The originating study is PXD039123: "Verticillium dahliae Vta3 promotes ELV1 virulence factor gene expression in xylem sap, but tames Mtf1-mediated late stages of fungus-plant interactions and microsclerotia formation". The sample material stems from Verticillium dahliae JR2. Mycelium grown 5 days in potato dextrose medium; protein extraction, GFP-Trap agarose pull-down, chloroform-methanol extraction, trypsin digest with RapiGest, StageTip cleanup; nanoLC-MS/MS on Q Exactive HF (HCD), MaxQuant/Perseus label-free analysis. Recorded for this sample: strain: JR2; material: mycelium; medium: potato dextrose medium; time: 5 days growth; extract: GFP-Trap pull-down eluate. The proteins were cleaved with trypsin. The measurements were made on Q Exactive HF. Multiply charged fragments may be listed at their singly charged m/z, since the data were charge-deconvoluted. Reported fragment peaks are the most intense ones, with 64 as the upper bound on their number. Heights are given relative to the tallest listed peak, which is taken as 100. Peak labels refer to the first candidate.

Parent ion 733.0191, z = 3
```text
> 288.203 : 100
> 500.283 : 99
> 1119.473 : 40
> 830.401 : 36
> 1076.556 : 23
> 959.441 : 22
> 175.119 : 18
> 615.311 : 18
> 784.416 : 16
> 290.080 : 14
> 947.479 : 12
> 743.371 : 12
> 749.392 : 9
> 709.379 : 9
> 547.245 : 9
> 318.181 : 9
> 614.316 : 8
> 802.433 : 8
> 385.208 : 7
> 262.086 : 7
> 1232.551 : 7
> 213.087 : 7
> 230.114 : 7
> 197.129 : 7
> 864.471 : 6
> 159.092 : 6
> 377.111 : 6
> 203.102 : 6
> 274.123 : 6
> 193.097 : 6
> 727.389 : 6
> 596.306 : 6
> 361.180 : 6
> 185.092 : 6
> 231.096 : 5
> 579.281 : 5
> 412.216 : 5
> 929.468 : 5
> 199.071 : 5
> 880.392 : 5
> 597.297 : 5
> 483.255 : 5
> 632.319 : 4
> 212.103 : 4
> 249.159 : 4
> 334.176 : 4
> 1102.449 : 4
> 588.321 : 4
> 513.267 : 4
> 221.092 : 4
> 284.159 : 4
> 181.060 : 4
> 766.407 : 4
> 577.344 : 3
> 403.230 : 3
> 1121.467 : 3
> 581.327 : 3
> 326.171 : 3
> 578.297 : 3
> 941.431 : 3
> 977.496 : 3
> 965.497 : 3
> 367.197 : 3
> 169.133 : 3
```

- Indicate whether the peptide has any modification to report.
  Yes. Modification entry: carbamidomethylation on C11.

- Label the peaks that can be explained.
  175.119 -> y1 +R | 288.203 -> y2 +L | 403.230 -> y3 +D | 500.283 -> y4 +P | 615.311 -> y5 +D | 743.371 -> y6 +Q | 830.401 -> y7 +S | 959.441 -> y8 +E | 1119.473 -> y9 +C(cam) | 1232.551 -> y10 +I | 230.114 -> b2 +QT | 632.319 -> b6 | 802.433 -> b8 +IG | 965.497 -> b9 +Y | 483.255 -> y4-NH3 | 597.297 -> y5-H2O | 941.431 -> y8-H2O | 1102.449 -> y9-NH3 | 212.103 -> b2-H2O | 213.087 -> b2-NH3 | 412.216 -> b4-H2O | 513.267 -> b5-H2O | 614.316 -> b6-H2O | 784.416 -> b8-H2O | 947.479 -> b9-H2O | 185.092 -> TT-H2O internal | 193.097 -> GY-CO internal | 203.102 -> TT internal | 221.092 -> GY internal | 262.086 -> C(cam)E-CO internal | 274.123 -> IC(cam) internal | 290.080 -> C(cam)E internal | 326.171 -> PDL internal | 334.176 -> IGY internal | 377.111 -> C(cam)ES internal

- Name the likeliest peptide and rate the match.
  QTSLTTIGYIC(cam)ESQDPDLR [0.99]

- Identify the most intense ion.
  m/z 288.203, ion y2, the last 2 residues (LR), charge 1+.